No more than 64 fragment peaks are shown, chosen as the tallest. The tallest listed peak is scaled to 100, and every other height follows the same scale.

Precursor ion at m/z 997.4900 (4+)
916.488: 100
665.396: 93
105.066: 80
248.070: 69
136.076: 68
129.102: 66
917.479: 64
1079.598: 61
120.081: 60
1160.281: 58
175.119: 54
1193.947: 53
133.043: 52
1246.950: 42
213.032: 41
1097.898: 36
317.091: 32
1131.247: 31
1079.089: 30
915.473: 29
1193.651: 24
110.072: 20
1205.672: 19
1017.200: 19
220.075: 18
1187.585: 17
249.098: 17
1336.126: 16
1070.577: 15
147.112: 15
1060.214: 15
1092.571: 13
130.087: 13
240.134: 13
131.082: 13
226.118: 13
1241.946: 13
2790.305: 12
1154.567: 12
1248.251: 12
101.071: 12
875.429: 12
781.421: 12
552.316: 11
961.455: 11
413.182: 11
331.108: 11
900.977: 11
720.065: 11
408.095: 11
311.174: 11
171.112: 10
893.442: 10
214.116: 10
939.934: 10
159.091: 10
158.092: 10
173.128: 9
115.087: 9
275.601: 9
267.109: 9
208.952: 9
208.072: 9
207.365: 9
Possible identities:
#1 SC(cam)C(cam)TSVNEVIC(cam)HGIPDRRPLQEGDIVNVDITLYR isolated at M+1 (0.60)
Peak identities: 175.119 y1 | 552.316 y4 | 665.396 y5 | 1205.672 y10 | 1079.089 y18²⁺ | 1097.898 y28³⁺ | 1246.950 y32³⁺ | 248.070 b2 | 408.095 b3 | 158.092 y1-NH3 | 1070.577 y18-NH3²⁺ | 220.075 a2 | 101.071 Imm-Q | 110.072 Imm-H | 133.043 Imm-C(cam) | 136.076 Imm-Y | 1079.598 y18²⁺ 13C

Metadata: Sampled organism(s): Homo sapiens. Conditions of this sample: material: fibroblast cells; treatment: interleukin 1-beta; extract: nuclear protein fraction; method: data-dependent LC-MS/MS, Q Exactive, label-free. The proteins had been digested by trypsin. MS2 fragmentation method: HCD.